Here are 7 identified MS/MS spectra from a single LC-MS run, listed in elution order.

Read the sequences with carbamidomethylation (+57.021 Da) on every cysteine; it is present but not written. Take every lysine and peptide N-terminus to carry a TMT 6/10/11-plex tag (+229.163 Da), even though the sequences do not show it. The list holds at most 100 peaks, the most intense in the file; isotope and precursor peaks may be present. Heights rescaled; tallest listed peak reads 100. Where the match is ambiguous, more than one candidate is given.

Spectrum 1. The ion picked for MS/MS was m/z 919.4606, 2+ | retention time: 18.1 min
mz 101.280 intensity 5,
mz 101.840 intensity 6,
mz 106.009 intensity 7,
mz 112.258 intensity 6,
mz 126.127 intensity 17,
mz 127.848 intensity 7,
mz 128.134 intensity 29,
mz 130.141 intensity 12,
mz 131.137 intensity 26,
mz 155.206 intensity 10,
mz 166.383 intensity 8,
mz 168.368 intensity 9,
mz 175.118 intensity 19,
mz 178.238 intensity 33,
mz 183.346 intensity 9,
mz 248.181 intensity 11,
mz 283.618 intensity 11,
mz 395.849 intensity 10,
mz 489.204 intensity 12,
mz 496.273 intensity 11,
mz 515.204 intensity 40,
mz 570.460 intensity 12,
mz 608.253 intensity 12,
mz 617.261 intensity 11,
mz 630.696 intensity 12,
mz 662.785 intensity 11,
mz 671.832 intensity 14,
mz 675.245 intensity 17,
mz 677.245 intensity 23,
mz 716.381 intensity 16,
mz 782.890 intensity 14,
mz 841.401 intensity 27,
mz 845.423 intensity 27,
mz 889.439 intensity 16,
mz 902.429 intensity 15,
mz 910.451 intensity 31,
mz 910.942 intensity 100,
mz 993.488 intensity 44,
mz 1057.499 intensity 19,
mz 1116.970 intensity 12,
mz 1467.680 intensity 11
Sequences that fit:
- HEERPDEHGYIAR | 90%
Formula: C76[13C]4H121N24[15N]O25
Peak identities:
reporter	126.127
reporter	128.134
reporter	130.141
reporter	131.137
y1	175.118
b2	496.273
y11++	671.832
y6	716.381
y7	845.423
precursor-H2O++	910.451
precursor-NH3++	910.942
b6	993.488
y9	1057.499

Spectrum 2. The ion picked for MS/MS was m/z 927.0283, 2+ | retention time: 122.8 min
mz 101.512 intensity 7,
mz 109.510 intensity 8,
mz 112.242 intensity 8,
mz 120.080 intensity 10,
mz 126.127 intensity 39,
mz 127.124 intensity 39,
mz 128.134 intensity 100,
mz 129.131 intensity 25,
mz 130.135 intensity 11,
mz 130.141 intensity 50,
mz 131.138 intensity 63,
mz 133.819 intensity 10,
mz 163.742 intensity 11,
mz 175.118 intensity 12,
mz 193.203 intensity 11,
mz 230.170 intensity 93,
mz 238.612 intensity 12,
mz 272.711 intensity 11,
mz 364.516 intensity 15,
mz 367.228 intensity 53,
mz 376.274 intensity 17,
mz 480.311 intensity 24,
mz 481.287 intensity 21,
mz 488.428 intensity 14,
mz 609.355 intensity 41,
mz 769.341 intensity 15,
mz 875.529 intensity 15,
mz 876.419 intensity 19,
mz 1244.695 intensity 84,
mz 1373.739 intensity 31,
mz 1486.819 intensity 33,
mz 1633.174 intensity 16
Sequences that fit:
- HLEPALAFQLELSR | 90%
Formula: C82[13C]4H138N21[15N]O23
Peak identities:
imm F	120.080
reporter	126.127
reporter	127.124
reporter	128.134
reporter	129.131
reporter	130.135
reporter	130.141
reporter	131.138
y1	175.118
tag ion	230.170
b1	367.228
b2	480.311
b7++	481.287
b3	609.355
y11	1244.695
y12	1373.739
y13	1486.819

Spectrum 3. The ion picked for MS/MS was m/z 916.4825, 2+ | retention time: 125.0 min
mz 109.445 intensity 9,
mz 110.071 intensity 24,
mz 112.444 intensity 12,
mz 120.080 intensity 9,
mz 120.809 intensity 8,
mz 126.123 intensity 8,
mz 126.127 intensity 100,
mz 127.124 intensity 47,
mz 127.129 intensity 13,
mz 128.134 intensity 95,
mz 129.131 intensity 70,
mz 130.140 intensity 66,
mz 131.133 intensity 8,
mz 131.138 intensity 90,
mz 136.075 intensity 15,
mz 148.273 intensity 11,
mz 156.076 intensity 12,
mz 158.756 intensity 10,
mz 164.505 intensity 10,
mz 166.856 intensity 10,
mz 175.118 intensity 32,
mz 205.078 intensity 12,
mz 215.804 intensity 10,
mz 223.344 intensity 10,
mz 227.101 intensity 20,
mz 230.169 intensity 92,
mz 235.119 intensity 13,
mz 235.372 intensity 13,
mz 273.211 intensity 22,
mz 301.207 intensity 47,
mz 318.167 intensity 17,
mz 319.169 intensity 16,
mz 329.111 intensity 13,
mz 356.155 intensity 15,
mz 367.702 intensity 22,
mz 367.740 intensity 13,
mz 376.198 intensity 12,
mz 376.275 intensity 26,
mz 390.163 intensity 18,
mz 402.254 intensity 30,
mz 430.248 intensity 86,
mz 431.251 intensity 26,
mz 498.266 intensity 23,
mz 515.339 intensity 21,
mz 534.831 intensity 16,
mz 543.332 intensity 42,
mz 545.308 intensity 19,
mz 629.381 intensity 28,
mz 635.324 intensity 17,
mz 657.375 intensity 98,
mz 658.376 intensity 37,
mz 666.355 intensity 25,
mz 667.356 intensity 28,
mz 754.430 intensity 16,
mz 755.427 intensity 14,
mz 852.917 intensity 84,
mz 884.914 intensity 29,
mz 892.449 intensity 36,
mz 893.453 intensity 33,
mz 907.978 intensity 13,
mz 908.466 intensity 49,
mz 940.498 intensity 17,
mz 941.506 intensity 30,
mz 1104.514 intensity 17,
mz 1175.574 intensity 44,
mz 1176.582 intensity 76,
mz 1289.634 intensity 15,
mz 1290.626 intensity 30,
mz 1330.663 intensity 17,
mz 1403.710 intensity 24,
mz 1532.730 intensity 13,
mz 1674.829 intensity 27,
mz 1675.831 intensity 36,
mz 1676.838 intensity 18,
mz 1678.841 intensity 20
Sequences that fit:
- AELNPWPEYINTR | 99%
Formula: C81[13C]4H127N20[15N]O24
Peak identities:
reporter	126.123
reporter	126.127
reporter	127.124
reporter	127.129
reporter	128.134
reporter	129.131
reporter	130.140
reporter	131.133
reporter	131.138
imm Y	136.075
y1	175.118
tag ion	230.169
a1	273.211
b1	301.207
internal PEY	390.163
a2	402.254
b2	430.248
b2 M+1	431.251
a3	515.339
b3	543.332
a4	629.381
b4	657.375
b4 M+1	658.376
y5	666.355
b5	754.430
b5 M+1	755.427
y7	892.449
y7 M+1	893.453
b6	940.498
y9	1175.574
y10	1289.634

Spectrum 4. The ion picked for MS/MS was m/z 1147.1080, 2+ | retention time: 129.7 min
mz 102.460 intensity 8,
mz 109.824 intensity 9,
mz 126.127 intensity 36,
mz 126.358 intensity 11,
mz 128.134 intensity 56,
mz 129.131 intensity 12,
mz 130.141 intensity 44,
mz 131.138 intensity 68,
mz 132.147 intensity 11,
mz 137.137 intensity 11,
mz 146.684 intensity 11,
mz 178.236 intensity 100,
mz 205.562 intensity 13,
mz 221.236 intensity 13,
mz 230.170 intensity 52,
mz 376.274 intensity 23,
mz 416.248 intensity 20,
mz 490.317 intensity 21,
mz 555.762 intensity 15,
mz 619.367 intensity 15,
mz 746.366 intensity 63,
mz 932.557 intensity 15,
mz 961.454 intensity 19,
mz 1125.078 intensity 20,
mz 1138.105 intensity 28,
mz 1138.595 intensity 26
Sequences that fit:
- WNTDNTLGTEISLENK | 90%
Formula: C94[13C]8H163N23[15N]2O34
Peak identities:
reporter	126.127
reporter	128.134
reporter	129.131
reporter	130.141
reporter	131.138
tag ion	230.170
y1	376.274
b1	416.248
y2	490.317
b4	746.366
y6	932.557
b6	961.454
precursor-H2O++	1138.105

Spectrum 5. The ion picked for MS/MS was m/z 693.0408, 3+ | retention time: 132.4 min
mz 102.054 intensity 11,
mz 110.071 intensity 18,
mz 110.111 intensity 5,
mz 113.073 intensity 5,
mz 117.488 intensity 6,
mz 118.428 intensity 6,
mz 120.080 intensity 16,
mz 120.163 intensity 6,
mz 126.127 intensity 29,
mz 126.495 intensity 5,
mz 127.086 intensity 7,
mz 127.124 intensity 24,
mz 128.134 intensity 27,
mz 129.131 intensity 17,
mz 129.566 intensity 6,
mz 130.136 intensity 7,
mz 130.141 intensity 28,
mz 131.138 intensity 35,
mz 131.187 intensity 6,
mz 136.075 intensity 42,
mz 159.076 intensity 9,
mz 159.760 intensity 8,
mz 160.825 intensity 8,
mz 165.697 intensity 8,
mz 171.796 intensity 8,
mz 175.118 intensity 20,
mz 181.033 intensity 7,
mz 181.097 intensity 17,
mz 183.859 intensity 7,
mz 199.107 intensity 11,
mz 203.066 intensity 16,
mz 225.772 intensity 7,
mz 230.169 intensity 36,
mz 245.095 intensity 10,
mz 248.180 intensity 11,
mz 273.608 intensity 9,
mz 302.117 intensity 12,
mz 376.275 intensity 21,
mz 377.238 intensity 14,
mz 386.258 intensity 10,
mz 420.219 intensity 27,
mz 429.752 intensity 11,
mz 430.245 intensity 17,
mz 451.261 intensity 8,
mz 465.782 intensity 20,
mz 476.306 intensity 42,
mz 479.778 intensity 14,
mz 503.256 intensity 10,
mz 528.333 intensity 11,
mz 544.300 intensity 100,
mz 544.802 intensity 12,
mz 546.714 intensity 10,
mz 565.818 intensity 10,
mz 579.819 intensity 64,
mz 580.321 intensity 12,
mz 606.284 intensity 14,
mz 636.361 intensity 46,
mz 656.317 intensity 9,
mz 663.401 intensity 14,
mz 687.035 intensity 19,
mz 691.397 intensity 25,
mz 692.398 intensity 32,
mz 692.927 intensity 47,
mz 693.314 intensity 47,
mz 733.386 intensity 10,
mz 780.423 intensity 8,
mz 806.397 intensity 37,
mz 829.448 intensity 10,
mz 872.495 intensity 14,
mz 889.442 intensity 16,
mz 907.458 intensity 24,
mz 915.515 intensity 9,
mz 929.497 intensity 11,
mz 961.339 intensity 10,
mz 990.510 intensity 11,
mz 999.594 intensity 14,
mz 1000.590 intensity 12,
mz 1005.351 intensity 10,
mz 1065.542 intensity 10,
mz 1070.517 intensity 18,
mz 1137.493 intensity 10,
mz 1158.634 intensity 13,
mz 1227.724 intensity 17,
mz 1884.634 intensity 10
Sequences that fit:
- DRVTSAVEALLSADSASR | 90%
Formula: C83[13C]4H150N25[15N]O32
Peak identities:
imm E	102.054
reporter	126.127
reporter	127.124
reporter	128.134
reporter	129.131
reporter	130.136
reporter	130.141
reporter	131.138
y1	175.118
tag ion	230.169
y4	420.219
b6++	430.245
b7++	479.778
b8++	544.300
b8++ M+1	544.802
b9++	579.819
b9++ M+1	580.321
y6	606.284
b10++	636.361
precursor-H2O+++	687.035
y8	806.397
b14++	829.448
y10	990.510
b9	1158.634

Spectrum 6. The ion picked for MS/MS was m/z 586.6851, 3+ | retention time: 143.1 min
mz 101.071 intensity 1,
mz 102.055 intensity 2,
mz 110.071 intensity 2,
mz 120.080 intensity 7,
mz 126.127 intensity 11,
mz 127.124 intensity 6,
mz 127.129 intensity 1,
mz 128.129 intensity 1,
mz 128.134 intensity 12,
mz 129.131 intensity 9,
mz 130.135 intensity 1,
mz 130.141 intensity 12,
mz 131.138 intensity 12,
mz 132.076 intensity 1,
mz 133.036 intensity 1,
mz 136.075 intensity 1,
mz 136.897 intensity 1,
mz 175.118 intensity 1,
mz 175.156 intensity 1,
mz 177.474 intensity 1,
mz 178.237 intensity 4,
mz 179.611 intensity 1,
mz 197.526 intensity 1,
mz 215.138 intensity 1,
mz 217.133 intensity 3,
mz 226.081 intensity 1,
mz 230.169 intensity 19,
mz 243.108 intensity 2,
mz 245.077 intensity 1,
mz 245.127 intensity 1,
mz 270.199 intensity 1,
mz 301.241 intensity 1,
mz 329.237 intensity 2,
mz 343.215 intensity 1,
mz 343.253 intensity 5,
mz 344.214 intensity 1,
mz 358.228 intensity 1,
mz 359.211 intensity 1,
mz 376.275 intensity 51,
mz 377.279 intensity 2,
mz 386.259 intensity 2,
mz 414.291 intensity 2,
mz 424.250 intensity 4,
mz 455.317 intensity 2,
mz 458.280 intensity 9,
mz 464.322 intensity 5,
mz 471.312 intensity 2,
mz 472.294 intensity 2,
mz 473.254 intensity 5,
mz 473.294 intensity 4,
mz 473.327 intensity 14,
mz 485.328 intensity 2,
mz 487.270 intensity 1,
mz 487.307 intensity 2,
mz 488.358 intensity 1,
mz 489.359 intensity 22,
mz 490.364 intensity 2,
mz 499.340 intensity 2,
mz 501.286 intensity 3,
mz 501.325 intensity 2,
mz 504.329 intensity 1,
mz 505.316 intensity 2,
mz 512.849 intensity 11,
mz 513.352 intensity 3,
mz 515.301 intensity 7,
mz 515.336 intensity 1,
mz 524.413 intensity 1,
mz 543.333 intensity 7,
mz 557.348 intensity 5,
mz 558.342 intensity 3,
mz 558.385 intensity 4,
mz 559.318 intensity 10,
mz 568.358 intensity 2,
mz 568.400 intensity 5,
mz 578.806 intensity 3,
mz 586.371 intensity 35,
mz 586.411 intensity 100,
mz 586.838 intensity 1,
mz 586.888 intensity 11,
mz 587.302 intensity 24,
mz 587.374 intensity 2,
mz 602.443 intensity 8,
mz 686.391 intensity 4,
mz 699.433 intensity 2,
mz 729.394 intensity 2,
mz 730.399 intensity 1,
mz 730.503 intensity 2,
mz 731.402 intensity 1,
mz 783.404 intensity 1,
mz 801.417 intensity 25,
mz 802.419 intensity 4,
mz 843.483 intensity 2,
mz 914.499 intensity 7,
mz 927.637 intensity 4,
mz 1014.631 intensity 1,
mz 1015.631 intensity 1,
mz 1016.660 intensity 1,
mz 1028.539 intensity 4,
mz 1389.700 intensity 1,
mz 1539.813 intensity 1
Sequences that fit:
- EVVEDINQLLK | 99%
Formula: C73[13C]8H138N16[15N]2O24
Peak identities:
imm Q	101.071
imm E	102.055
reporter	126.127
reporter	127.124
reporter	127.129
reporter	128.129
reporter	128.134
reporter	129.131
reporter	130.135
reporter	130.141
reporter	131.138
tag ion	230.169
internal NQ	243.108
internal ED	245.077
b1	359.211
y1	376.275
y1 M+1	377.279
b2	458.280
y2	489.359
y2 M+1	490.364
b3	557.348
y3	602.443
b4	686.391
y4	730.503
b5-H2O	783.404
b5	801.417
b5 M+1	802.419
b6	914.499
b7	1028.539

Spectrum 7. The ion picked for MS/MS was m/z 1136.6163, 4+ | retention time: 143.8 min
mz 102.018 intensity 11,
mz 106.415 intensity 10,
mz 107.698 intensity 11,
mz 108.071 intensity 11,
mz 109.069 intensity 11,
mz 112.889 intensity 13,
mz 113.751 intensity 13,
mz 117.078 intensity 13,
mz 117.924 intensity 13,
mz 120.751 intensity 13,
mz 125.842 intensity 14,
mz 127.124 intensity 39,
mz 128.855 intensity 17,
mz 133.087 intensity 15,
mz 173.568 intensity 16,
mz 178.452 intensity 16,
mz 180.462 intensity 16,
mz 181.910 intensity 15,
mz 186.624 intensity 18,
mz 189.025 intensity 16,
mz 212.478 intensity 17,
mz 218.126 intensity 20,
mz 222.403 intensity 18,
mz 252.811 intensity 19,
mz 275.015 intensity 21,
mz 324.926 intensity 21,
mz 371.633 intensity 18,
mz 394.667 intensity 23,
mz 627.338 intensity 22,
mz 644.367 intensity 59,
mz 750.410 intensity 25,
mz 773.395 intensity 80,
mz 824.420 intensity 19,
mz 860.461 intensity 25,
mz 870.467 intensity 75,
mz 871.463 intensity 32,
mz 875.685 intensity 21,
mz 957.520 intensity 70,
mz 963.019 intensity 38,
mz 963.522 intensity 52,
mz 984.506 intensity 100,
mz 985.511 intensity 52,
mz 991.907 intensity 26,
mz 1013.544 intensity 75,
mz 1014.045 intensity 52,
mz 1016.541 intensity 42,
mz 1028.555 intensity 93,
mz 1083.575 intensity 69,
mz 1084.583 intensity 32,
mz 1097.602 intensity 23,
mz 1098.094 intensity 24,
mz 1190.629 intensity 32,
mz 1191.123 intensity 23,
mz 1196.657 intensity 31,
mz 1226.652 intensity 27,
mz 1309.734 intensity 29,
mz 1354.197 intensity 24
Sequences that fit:
- AGTANELAAPTPKEDTPAGQQAQLNLSTLLVNPEGPTLTR | 90%
Formula: C191[13C]8H330N52[15N]2O66
Peak identities:
reporter	127.124
y6	644.367
b6	773.395
y8	870.467
b8	957.520
b15++	963.019
b15++ M+1	963.522
y9	984.506
y9 M+1	985.511
b16++	1013.544
b16++ M+1	1014.045
b9	1028.555
y10	1083.575
y10 M+1	1084.583
y11	1196.657
b11	1226.652
y12	1309.734

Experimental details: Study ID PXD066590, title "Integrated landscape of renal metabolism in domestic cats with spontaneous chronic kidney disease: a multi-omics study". The sample was prepared from Felis catus. Recorded for this sample: material: kidney cortex. The enzyme used for digestion was trypsin. What were the spectra measured on? Orbitrap Fusion Lumos.